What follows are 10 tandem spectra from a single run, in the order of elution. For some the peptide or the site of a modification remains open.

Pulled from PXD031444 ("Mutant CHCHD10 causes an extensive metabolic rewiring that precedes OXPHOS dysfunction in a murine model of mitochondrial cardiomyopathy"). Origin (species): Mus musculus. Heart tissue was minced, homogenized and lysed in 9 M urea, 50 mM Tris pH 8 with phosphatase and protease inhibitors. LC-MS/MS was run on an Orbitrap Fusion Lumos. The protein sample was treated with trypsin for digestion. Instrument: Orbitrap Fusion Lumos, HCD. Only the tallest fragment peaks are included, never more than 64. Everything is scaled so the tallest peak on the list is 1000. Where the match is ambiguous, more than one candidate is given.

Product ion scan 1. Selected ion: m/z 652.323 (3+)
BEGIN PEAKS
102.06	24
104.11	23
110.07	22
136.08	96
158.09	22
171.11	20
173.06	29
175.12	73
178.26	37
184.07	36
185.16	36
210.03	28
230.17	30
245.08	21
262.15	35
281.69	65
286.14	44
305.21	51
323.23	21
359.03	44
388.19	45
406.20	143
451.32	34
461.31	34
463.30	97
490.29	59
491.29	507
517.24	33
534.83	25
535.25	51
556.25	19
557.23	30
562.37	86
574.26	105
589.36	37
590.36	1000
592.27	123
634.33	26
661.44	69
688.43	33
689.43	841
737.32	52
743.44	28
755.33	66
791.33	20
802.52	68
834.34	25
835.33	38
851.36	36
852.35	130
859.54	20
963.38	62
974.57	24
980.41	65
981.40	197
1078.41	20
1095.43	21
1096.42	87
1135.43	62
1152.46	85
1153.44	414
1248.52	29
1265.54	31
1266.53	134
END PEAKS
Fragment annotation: 175.12 [y1], 262.15 [y2], 406.20 [y4], 535.25 [y5], 592.27 [y6], 755.33 [y7], 852.35 [y8], 981.40 [y9], 1096.42 [y10], 1153.44 [y11], 1266.53 [y12], 491.29 [b1], 590.36 [b2], 689.43 [b3], 802.52 [b4], 859.54 [b5], 974.57 [b6], 158.09 [y1-NH3], 388.19 [y4-H2O], 517.24 [y5-H2O], 574.26 [y6-H2O], 737.32 [y7-H2O], 834.34 [y8-H2O], 835.33 [y8-NH3], 963.38 [y9-H2O], 1078.41 [y10-H2O], 1135.43 [y11-H2O], 1248.52 [y12-H2O], 463.30 [a1], 562.37 [a2], 661.44 [a3], 171.11 [int IG], 173.06 [int GD], 245.08 [int DE], 286.14 [int IGD], 102.06 [imm E], 136.08 [imm Y], 305.21 [intact tag]
Top candidate: (+304.21)-WVVIGDEN(-17.03)YGEGSSR
Certainty: medium, 75%
Runners-up: nothing close

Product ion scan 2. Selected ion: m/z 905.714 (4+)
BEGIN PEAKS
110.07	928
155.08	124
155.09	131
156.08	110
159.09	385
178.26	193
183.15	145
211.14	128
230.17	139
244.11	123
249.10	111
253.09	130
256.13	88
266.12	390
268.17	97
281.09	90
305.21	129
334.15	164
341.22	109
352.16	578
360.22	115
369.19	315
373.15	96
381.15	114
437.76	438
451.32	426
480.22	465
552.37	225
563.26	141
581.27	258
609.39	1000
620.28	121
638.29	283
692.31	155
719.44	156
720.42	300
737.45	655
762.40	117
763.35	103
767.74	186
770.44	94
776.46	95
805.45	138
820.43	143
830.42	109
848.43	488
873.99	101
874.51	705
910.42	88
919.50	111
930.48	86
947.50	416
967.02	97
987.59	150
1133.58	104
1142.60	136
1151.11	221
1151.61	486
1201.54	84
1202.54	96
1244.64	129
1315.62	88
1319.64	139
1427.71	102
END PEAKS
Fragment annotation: 451.32 [y1], 552.37 [y2], 609.39 [y3], 737.45 [y4], 874.51 [y5], 437.76 [y5^2], 987.59 [y6], 805.45 [y11^2], 873.99 [y12^2], 1151.11 [y18^2], 767.74 [y18^3], 352.16 [b3], 480.22 [b4], 581.27 [b5], 638.29 [b6], 848.43 [b8], 947.50 [b9], 1133.58 [b10], 1319.64 [b12], 719.44 [y4-H2O], 720.42 [y4-NH3], 360.22 [y4-H2O^2], 1142.60 [y18-NH3^2], 334.15 [b3-H2O], 563.26 [b5-H2O], 620.28 [b6-H2O], 830.42 [b8-H2O], 820.43 [a8], 919.50 [a9], 155.08 [int GP], 183.15 [int PI-CO], 211.14 [int PI], 244.11 [int WG], 253.09 [int DH], 256.13 [int TGP], 266.12 [int HQ], 268.17 [int GPI], 373.15 [int WGE], 381.15 [int DHQ], 110.07 [imm H], 159.09 [imm W], 305.21 [intact tag], 1151.61 [y18^2+i]
Top candidate: VDHQTGPIVWGEPGTNGQHAFYQLIHQGTK(+304.21)
Certainty: high, 99%
Runners-up: nothing close
Monoisotopic mass: 3618.8293 Da
Bond coverage: 16 of 29

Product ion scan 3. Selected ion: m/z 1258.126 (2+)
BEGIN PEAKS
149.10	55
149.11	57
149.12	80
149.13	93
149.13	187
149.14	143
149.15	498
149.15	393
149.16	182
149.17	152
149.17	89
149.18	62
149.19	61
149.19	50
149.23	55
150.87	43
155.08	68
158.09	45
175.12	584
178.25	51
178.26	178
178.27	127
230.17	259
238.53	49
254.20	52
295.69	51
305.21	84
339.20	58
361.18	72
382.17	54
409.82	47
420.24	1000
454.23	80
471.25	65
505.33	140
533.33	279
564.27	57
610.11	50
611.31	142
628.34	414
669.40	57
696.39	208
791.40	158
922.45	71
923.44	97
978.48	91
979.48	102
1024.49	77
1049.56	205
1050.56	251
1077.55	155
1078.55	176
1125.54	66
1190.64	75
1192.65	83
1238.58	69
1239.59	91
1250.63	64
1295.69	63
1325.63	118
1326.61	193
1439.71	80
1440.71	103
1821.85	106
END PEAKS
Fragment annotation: 175.12 [y1], 361.18 [y3], 628.34 [y6], 791.40 [y7], 922.45 [y8], 1238.58 [y12], 1325.63 [y13], 420.24 [b1], 533.33 [b2], 696.39 [b3], 978.48 [b6], 1077.55 [b7], 1190.64 [b8], 158.09 [y1-NH3], 611.31 [y6-NH3], 505.33 [a2], 1049.56 [a7], 155.08 [int PG], 339.20 [int PGIA], 382.17 [int AN(-17.03)NV], 454.23 [int PGIAD], 305.21 [intact tag], 979.48 [b6+i], 1050.56 [a7+i], 1078.55 [b7+i], 1239.59 [y12+i]
Top candidate: (+304.21)-DLYAN(-17.03)NVLSGGTTMYPGIADR
Certainty: very low, 35%
Runners-up: (+304.21)-DLYANN(-17.03)VLSGGTTMYPGIADR [very low, 35%]
The doubt is over which residue is modified.

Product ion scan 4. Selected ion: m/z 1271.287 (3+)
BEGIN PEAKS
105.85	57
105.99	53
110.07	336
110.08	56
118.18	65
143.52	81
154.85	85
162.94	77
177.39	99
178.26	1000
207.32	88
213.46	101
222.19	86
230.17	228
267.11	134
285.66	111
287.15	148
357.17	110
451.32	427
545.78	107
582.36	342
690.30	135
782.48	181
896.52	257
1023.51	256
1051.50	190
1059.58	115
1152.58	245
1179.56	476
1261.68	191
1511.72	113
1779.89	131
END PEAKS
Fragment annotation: 451.32 [y1], 582.36 [y2], 782.48 [y4], 896.52 [y5], 1059.58 [y6], 1261.68 [y8], 690.30 [b5], 1051.50 [b8], 1179.56 [b9], 287.15 [b2-NH3], 1023.51 [a8], 267.11 [int HE], 110.07 [imm H]
Top candidate: FRC(+57.02)PETLFQPSFIGM(+15.99)ESAGIHETTYNSIMK(+304.21)
Certainty: medium, 70%
Runners-up: FRC(+57.02)PETLFQPSFIGMESAGIH(+15.99)ETTYNSIMK(+304.21) [very low, 10%]; FRC(+57.02)PETLFQP(+15.99)SFIGMESAGIHETTYNSIMK(+304.21) [very low, 10%]
The doubt is over which residue is modified.

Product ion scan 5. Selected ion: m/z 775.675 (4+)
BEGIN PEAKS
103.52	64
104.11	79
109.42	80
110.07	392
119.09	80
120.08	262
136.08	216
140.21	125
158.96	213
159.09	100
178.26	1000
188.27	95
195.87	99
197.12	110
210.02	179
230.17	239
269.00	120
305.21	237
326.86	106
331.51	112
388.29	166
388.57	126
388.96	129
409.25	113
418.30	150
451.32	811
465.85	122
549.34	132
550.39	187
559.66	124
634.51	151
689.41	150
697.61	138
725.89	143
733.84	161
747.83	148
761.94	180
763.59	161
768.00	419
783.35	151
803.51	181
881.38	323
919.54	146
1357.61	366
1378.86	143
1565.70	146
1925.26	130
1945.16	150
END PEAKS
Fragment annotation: 451.32 [y1], 550.39 [y2], 768.00 [y8^2], 803.51 [y9^2], 881.38 [b7], 1357.61 [b11], 747.83 [b12^2], 1565.70 [b13], 783.35 [b13^2], 110.07 [imm H], 120.08 [imm F], 305.21 [intact tag]
Top candidate: FERDAFDTLFDHAPDK(+304.21)LNLVK(+304.21)
Certainty: fairly high, 90%
Runners-up: nothing close
Monoisotopic mass: 3098.6686 Da
Bond coverage: 6 of 20

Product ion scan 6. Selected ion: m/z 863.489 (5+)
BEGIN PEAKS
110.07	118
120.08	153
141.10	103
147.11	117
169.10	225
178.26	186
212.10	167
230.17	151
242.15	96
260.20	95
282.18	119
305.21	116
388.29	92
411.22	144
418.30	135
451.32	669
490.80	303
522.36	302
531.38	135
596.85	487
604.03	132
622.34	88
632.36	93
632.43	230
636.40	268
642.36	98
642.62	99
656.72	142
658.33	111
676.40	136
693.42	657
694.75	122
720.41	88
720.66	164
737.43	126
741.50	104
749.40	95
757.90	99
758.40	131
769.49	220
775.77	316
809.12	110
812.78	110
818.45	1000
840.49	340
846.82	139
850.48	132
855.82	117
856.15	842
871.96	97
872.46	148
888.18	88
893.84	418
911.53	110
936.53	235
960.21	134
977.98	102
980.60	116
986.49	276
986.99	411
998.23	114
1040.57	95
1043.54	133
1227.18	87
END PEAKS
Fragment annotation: 451.32 [y1], 522.36 [y2], 636.40 [y3], 693.42 [y4], 840.49 [y5], 911.53 [y6], 1040.57 [y7], 980.60 [b3], 490.80 [b3^2], 596.85 [b5^2], 632.36 [b6^2], 604.03 [b8^3], 656.72 [b10^3], 737.43 [b12^3], 775.77 [b13^3], 1227.18 [b14^2], 818.45 [b14^3], 856.15 [b15^3], 893.84 [b16^3], 936.53 [b17^3], 960.21 [b18^3], 998.23 [b19^3], 676.40 [y4-NH3], 141.10 [int PA-CO], 169.10 [int PA], 212.10 [int NP], 242.15 [int QI], 282.18 [int PAL], 411.22 [int PALE], 120.08 [imm F], 305.21 [intact tag]
Top candidate: (+304.21)-K(+304.21)ENPN(+0.98)ANK(+304.21)GTLEDQIIQANPALEAFGNAK(+304.21)
Certainty: fairly high, 95%
Runners-up: nothing close
Monoisotopic mass: 4312.3809 Da
Bond coverage: 20 of 28

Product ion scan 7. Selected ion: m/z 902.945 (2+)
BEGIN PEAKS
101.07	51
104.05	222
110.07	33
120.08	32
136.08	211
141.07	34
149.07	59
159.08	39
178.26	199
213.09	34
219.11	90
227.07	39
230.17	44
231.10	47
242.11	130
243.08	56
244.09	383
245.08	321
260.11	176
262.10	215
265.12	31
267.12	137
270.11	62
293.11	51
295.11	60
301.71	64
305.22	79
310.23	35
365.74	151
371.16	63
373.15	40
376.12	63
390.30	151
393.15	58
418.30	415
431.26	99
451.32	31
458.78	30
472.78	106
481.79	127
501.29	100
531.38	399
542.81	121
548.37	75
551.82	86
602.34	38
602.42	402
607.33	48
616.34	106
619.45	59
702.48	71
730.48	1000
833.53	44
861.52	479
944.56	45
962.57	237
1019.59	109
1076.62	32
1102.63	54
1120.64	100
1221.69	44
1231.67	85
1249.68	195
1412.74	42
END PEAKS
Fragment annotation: 262.10 [y2], 393.15 [y3], 418.30 [b1], 531.38 [b2], 602.42 [b3], 730.48 [b4], 861.52 [b5], 962.57 [b6], 1019.59 [b7], 1120.64 [b8], 1249.68 [b9], 1412.74 [b10], 244.09 [y2-H2O], 245.08 [y2-NH3], 376.12 [y3-NH3], 944.56 [b6-H2O], 1102.63 [b8-H2O], 1231.67 [b9-H2O], 390.30 [a1], 702.48 [a4], 833.53 [a5], 1221.69 [a9], 141.07 [int TG-H2O], 159.08 [int TG], 213.09 [int TE-H2O], 231.10 [int TE], 260.11 [int QM], 265.12 [int EY-CO], 267.12 [int YM-CO], 293.11 [int EY], 295.11 [int YM], 101.07 [imm Q], 104.05 [imm M], 136.08 [imm Y], 305.22 [intact tag]
Top candidate: (+304.21)-ILAQMTGTEYMQD
Certainty: high, 99%
Runners-up: nothing close
Monoisotopic mass: 1803.8708 Da
Bond coverage: 11 of 12

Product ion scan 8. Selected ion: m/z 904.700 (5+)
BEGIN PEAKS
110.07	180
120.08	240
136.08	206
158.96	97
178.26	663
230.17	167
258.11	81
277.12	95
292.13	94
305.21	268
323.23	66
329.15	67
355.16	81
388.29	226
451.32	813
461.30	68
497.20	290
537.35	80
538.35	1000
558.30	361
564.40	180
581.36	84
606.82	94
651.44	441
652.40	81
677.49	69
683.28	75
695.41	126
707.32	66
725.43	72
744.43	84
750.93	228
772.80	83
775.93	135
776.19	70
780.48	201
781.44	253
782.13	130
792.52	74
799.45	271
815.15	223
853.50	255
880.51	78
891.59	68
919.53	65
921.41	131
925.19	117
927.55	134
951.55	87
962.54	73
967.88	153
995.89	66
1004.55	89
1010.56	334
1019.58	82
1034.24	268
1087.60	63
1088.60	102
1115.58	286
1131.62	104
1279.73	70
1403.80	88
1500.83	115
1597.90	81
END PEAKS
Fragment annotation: 451.32 [y1], 538.35 [y2], 651.44 [y3], 780.48 [y4], 927.55 [y5], 581.36 [b2], 652.40 [b3], 781.44 [b4], 880.51 [b5], 951.55 [b6], 725.43 [b12^3], 744.43 [b13^3], 782.13 [b14^3], 815.15 [b15^3], 1279.73 [b16^2], 853.50 [b16^3], 925.19 [b18^3], 967.88 [b19^3], 1010.56 [b20^3], 1034.24 [b21^3], 1088.60 [b22^3], 258.11 [int QE], 277.12 [int FE], 292.13 [int YQ], 329.15 [int QEA], 120.08 [imm F], 136.08 [imm Y], 305.21 [intact tag]
Top candidate: (+304.21)-YLAEVAAGDDK(+304.21)K(+304.21)GIVDQSQQAYQEAFEISK(+304.21) at M+1
Certainty: fairly high, 95%
Runners-up: nothing close
Monoisotopic mass: 4517.4436 Da
Bond coverage: 20 of 29

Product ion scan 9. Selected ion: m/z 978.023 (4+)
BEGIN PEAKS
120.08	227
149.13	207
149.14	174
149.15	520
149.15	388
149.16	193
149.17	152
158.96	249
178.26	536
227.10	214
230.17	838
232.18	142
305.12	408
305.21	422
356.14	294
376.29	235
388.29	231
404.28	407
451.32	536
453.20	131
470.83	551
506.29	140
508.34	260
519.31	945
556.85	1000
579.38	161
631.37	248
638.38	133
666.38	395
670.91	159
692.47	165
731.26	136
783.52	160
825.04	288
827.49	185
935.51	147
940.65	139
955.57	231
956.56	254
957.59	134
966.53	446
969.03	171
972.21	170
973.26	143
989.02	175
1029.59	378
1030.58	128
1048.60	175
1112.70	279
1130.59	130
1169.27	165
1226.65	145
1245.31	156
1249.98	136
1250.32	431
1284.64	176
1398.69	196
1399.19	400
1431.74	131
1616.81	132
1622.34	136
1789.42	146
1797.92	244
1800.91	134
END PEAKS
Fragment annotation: 451.32 [y1], 508.34 [y2], 940.65 [y3], 470.83 [y3^2], 1112.70 [y5], 556.85 [y5^2], 670.91 [y7^2], 989.02 [y13^2], 1130.59 [y26^3], 404.28 [b1], 519.31 [b2], 666.38 [b3], 935.51 [b6], 1048.60 [b7], 966.53 [b15^2], 1284.64 [b21^2], 1398.69 [b23^2], 1030.58 [b7-H2O], 376.29 [a1], 638.38 [a3], 973.26 [parent-H2O^4], 120.08 [imm F], 305.21 [intact tag], 1399.19 [b23^2+i]
Top candidate: (+304.21)-VDFPTAIGVVLERDDGSTMMEIDGDK(+304.21)GK(+304.21) at M+1
Certainty: fairly high, 90%
Runners-up: nothing close
Monoisotopic mass: 3907.0529 Da
Bond coverage: 11 of 27

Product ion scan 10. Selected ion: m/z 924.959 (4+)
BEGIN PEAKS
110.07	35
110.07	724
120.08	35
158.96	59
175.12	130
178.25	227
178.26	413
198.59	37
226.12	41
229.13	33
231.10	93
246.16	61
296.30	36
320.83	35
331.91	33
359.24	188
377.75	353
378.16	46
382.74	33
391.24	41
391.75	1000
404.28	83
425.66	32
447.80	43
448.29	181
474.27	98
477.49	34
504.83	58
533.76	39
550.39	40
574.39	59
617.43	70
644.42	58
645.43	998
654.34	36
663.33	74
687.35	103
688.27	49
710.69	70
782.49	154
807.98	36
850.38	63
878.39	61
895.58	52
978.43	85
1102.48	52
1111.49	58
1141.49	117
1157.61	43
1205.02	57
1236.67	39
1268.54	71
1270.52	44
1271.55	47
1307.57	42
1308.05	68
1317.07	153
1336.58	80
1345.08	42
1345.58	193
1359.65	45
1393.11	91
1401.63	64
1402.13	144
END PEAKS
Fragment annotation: 175.12 [y1], 246.16 [y2], 359.24 [y3], 474.27 [y4], 850.38 [y7], 978.43 [y9], 1141.49 [y10], 1345.08 [y26^2], 1401.63 [y27^2], 404.28 [b1], 574.39 [b3], 645.43 [b4], 782.49 [b5], 391.75 [b5^2], 895.58 [b6], 448.29 [b6^2], 504.83 [b7^2], 1157.61 [b21^2], 229.13 [y2-NH3], 1307.57 [y25-H2O^2], 1336.58 [y26-NH3^2], 1393.11 [y27-NH3^2], 382.74 [b5-H2O^2], 617.43 [a4], 226.12 [int PGA], 110.07 [imm H], 1402.13 [y27^2+i]
Top candidate: (+304.21)-VLGAHILGPGAGEMVNEAALALEYGASC(+57.02)EDIAR and a potassium ion in place of a proton (+37.956 Da), position not fixed by the fragments
Certainty: low, 40%
Runners-up: nothing close